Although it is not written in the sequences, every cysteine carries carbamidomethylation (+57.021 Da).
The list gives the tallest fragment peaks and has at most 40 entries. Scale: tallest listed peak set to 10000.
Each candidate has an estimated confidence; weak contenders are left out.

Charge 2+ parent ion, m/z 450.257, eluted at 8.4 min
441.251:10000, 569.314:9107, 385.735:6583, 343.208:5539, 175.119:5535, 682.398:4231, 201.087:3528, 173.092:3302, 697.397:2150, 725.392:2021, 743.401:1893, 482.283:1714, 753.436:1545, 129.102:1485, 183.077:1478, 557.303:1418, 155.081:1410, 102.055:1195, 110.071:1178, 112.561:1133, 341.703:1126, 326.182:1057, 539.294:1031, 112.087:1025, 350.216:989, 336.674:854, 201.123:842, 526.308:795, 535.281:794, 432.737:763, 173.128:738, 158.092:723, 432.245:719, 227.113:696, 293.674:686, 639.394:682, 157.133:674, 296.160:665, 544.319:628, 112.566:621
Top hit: EALSRPAR
Chance of being right: 0.99
Molecular formula: C37H66N14O12
Explained intensity: 83%
Cleavages seen: 5 of 7
From protein: Alpha-1-syntrophin (SNTA1, Q13424)
Species: Homo sapiens
Order not fixed by the main ion series: S4-R5, P6-A7
Peak annotations: 102.055 a1; 112.087 imm R-NH3; 158.092 y1-NH3; 173.092 a2; 173.128 int. LS-CO; 175.119 y1; 183.077 b2-H2O; 201.087 b2; 201.123 int. LS; 293.674 y5++; 296.160 b3-H2O; 326.182 y3-NH3; 341.703 y6-NH3++; 343.208 y3; 350.216 y6++; 385.735 y7++; 441.251 precursor-H2O++; 482.283 y4-NH3; 539.294 b5-H2O; 557.303 b5; 569.314 y5-NH3; 682.398 y6-NH3; 697.397 a7; 725.392 b7; 753.436 y7-NH3

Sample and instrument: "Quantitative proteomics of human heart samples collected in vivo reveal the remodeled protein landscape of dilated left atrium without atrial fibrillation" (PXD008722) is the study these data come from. Sample source (organism): Homo sapiens. The sample: material: right atrium biopsy; clinical group: mitral valve regurgitation; fraction: 11. Proteolysis: trypsin. Mass spectrometer Q Exactive, fragmentation HCD.